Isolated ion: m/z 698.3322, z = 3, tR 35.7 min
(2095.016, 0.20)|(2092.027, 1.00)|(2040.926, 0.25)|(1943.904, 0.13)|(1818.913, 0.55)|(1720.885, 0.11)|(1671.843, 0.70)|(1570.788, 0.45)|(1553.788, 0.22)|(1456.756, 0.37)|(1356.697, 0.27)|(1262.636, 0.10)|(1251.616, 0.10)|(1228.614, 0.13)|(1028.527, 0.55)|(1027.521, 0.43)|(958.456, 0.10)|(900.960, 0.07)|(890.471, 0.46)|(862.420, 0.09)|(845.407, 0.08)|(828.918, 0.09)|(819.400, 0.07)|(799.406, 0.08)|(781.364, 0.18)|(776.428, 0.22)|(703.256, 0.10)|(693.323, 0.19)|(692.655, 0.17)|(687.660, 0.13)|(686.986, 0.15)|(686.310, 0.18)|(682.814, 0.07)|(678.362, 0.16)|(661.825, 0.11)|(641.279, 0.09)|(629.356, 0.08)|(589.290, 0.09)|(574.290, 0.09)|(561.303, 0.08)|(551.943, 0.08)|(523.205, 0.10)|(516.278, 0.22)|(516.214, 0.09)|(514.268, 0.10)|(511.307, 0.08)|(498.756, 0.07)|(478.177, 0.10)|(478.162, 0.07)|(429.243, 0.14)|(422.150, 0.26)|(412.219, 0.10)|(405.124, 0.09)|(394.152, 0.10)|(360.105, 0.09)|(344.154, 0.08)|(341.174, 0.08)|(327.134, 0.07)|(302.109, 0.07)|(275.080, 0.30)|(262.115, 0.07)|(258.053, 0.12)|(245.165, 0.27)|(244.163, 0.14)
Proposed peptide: C[Carbamidomethyl]NFTNTGASIHNFLSANPK (99%)
PTMs: carbamidomethylation on C1
Chemical formula: C90H137N27O29S
Mass error: -2.3 ppm
Source protein: NAD(FAD)-utilizing dehydrogenase (CCNA_01545, A0A0H3C7P9)
Residues: 50-68
Peak identities:
m/z 244.163: y2+
m/z 258.053: b2-NH3+
m/z 275.080: b2+
m/z 344.154: internal NTGA
m/z 394.152: a3+
m/z 405.124: b3-NH3+
m/z 412.219: y4-NH3+
m/z 422.150: b3+
m/z 429.243: y4+
m/z 514.268: y9++
m/z 516.278: y5+
m/z 523.205: b4+
m/z 629.356: y6+
m/z 678.362: y13++
m/z 692.655: p-NH3+++
m/z 776.428: y7+
m/z 890.471: y8+
m/z 900.960: y17-H2O++
m/z 958.456: y18-NH3++
m/z 1027.521: y9+
m/z 1028.527: y9+ M+1
m/z 1456.756: y14+
m/z 1553.788: y15-NH3+
m/z 1570.788: y15+
m/z 1671.843: y16+
m/z 1818.913: y17+

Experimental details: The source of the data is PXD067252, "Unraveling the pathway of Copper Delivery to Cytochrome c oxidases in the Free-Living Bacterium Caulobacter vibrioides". Sample species: Caulobacter vibrioides NA1000. Conditions of this sample: strain: NA1000; material: whole cells. Proteins were subjected to digestion with trypsin. Acquired on timsTOF Pro.